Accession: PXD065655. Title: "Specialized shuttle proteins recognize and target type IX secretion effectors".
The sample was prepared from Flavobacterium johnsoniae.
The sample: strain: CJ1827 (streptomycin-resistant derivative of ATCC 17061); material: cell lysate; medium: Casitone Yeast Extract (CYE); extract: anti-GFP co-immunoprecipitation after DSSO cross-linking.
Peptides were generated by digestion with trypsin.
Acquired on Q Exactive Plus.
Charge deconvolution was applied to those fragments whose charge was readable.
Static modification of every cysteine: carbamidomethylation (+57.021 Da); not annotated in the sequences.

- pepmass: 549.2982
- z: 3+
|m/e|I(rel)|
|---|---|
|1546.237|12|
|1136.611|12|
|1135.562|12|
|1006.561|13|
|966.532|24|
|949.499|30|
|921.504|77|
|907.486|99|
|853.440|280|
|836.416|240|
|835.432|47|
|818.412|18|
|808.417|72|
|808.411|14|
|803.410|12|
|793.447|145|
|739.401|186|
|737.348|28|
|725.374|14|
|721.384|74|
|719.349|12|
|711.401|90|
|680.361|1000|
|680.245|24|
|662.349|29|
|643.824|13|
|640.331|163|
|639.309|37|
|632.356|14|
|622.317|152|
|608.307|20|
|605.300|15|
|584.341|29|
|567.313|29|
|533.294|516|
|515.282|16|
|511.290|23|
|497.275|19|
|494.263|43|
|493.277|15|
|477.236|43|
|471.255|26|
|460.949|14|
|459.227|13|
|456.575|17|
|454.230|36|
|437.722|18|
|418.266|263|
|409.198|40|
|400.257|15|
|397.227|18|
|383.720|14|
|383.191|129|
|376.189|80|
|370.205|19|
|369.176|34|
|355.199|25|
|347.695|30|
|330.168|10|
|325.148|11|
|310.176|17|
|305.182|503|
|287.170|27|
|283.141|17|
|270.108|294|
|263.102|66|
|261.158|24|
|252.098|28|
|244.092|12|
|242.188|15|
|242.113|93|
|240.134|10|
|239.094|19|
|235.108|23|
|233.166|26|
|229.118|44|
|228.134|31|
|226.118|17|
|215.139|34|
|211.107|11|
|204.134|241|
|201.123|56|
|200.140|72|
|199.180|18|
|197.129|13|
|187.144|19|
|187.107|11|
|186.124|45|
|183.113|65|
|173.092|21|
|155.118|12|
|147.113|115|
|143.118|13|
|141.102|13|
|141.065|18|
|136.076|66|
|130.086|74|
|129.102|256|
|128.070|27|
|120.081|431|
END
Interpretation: [Delta:H(2)C(2)]-ENIKEVNIFDITGK - very likely
PTMs: an acetaldehyde adduct on the N-terminus; Monoisotopic mass: 1644.8723 Da; Precursor error: +0.3 ppm; Bonds covered: 12 of 13; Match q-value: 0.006; Source protein: T9SS sorting signal type C domain-containing protein (SAMN05444388_1341, A0A1M5WDX0); Residues: 405-418; Taxon: Flavobacterium johnsoniae; Stretches of unproven order: E1-N2
Annotated peaks: y1+ +K = 147.11, y2+ +G = 204.13, y3+ +T = 305.18, y4+ +I = 418.27, y5+ +D = 533.29, y6+ +F = 680.36, y7+ +I = 793.45, y7++ = 397.23, y8+ +N = 907.49, y9+ +V = 1006.56, y11++ +KE = 632.36, b2+ +[Delta:H(2)C(2)]-EN = 270.11, b3+ +I = 383.19, b4+ +K = 511.29, b5+ +E = 640.33, b6+ +V = 739.40, b6++ = 370.21, b7+ +N = 853.44, b8+ +I = 966.53, y1-H2O+ = 129.10, y1-NH3+ = 130.09, y2-H2O+ = 186.12, y2-NH3+ = 187.11, y3-H2O+ = 287.17, y4-H2O+ = 400.26, y4-NH3++ = 201.12, y5-H2O+ = 515.28, y6-H2O+ = 662.35, b2-H2O+ = 252.10, b4-H2O+ = 493.28, b4-NH3+ = 494.26, b5-H2O+ = 622.32, b6-H2O+ = 721.38, b7-H2O+ = 835.43, b7-NH3+ = 836.42, b8-NH3+ = 949.50, a1+ = 128.07, a2+ = 242.11, a3+ = 355.20, a6+ = 711.40, internal-IT-CO = 187.14, internal-IT-H2O = 197.13, internal-NI-CO = 200.14, internal-EV-H2O = 211.11, internal-IT = 215.14, internal-NI = 228.13, internal-EV = 229.12, internal-IF-CO = 233.17, internal-FD-CO = 235.11, internal-IK = 242.19, internal-IF = 261.16, internal-FD = 263.10, internal-DIT = 330.17, internal-IFD = 376.19, internal-KEVN = 471.26, internal-FDIT = 477.24, F immonium = 120.08